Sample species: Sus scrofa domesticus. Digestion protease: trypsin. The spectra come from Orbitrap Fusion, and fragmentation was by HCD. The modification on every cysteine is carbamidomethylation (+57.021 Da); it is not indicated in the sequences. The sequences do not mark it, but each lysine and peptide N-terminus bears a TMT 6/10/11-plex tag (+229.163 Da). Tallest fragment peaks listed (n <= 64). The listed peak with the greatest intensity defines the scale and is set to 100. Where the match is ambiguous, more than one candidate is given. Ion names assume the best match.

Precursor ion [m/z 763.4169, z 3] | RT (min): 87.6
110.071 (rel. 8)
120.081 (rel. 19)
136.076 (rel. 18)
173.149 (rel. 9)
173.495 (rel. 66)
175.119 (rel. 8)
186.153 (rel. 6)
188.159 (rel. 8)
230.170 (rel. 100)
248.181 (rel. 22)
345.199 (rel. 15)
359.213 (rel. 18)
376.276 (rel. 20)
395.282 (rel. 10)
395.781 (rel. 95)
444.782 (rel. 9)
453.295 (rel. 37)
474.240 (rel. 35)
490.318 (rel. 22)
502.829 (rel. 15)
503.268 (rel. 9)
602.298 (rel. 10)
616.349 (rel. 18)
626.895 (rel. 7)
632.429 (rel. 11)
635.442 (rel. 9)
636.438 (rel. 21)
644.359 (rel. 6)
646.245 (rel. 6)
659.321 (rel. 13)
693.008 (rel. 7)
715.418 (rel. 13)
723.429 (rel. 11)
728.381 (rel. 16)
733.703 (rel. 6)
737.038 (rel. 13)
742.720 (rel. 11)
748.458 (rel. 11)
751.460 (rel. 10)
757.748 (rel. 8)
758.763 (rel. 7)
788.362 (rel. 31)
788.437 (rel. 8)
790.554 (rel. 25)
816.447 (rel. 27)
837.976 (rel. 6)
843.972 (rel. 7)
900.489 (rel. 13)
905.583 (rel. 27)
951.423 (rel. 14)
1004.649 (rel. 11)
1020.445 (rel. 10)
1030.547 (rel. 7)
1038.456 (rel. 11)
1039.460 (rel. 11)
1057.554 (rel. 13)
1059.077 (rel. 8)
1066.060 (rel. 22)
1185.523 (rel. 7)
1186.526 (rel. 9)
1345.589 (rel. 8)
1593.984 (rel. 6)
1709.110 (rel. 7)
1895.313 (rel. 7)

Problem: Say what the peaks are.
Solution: 376.276 = y1+, 790.554 = y3+, 395.781 = y3++, 905.583 = y4+, 453.295 = y4++, 1004.649 = y5+, 502.829 = y5++, 843.972 = y11++, 359.213 = b1+, 474.240 = b2+, 602.298 = b3+, 659.321 = b4+, 788.362 = b5+, 951.423 = b6+, 1038.456 = b7+, 1185.523 = b8+, 444.782 = y4-NH3++, 1020.445 = b7-H2O+, 757.748 = prec-NH3+++, 120.081 = Imm-F, 136.076 = Imm-Y, 230.170 = cleaved tag, 1039.460 = b7+ isotope, 1186.526 = b8+ isotope

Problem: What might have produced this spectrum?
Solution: EDQGEYSFVVDGKK [0.99]

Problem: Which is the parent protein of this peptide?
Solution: Titin (A0A8D0P1X1), residues 2281 to 2294; number of other genes with the same peptide: 31.